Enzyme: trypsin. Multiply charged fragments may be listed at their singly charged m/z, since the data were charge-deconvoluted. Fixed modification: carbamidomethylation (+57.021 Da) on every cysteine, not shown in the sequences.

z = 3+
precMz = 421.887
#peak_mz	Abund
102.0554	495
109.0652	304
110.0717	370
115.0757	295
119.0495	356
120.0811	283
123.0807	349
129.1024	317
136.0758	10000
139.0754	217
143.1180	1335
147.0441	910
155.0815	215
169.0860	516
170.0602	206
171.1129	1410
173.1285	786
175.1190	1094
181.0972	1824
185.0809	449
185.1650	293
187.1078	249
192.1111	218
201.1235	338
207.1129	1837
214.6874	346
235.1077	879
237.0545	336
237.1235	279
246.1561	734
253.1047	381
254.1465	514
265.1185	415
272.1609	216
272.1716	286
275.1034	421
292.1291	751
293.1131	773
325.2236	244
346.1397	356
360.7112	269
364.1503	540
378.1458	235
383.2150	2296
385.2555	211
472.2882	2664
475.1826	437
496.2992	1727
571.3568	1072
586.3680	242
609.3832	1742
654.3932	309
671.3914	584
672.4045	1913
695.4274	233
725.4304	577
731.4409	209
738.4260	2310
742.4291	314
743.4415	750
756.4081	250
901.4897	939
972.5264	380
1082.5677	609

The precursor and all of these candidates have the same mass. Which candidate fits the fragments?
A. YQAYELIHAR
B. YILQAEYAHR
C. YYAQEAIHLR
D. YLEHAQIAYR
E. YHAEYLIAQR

Candidate A, YQAYELIHAR. Matches (b and y ions) = 10 for A, 3 for B, 3 for C, 1 for D and 1 for E.

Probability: 99%
Peak labels: y_1 (175.1190) | y_2 (246.1561) | y_3 (383.2150) | y_3++ (192.1111) | y_4 (496.2992) | y_5 (609.3832) | y_6 (738.4260) | y_7 (901.4897) | y_8 (972.5264) | b_2 (292.1291) | y_6-H2O++ (360.7112) | y_9-H2O (1082.5677) | b_2-NH3 (275.1034) | b_3-NH3 (346.1397) | internal AY-CO (207.1129) | internal AY (235.1077) | internal YE-CO (265.1185) | internal YE (293.1131) | internal AYE (364.1503) | imm. E (102.0554) | imm. H (110.0717) | imm. Y (136.0758)